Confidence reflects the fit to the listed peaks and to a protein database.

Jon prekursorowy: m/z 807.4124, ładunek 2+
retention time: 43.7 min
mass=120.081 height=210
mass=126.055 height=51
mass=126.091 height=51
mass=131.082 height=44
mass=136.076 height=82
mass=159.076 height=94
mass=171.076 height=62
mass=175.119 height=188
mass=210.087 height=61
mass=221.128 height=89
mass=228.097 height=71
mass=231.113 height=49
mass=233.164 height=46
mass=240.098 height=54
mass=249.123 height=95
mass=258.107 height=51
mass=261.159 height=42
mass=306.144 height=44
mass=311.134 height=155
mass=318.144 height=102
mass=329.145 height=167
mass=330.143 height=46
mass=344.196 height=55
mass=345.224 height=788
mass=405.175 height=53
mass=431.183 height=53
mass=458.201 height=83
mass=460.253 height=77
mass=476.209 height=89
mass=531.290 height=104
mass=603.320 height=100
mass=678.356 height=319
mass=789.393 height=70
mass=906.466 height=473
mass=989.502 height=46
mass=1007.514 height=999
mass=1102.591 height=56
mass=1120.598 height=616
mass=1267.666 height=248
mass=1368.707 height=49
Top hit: ASSTFLTVEFADGIR (confidence 99%)
Modifications: none | Mass error: +0.3 ppm | Share of listed intensity explained: 82% | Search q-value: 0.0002 | Protein: Hemolectin (Hml, Q9U5D0) | Location: 960-974 | Taxon: Drosophila melanogaster | Measured neutral mass: 1612.810 Da | Order not fixed by the main ion series: A1-S2, V8-E9, G13-I14
Interpreted peaks:
y1 +R 175.119
y3 +GI 345.224
y4 +D 460.253
y5 +A 531.290
y6 +F 678.356
y8 +VE 906.466
y9 +T 1007.514
y10 +L 1120.598
y11 +F 1267.666
y12 +T 1368.707
b2 +AS 159.076
y7-H2O 789.393
y9-H2O 989.502
y10-H2O 1102.591
b3-H2O 228.097
b4-H2O 329.145
b5-H2O 476.209
a2 131.082
int TF-CO 221.128
int TF-H2O 231.113
int FL-CO 233.164
int TF 249.123
int FL 261.159
immonium F 120.081

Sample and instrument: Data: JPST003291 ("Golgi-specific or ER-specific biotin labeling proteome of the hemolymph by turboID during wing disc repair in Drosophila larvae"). The specimen is from Drosophila melanogaster. Sample conditions: material: larval hemolymph; genotype: fat body Mgat2-V5-TurboID (Golgi-targeted); treatment: wing disc ablation. Cleavage enzyme: trypsin. MS instrument: Q Exactive | fragmentation: HCD.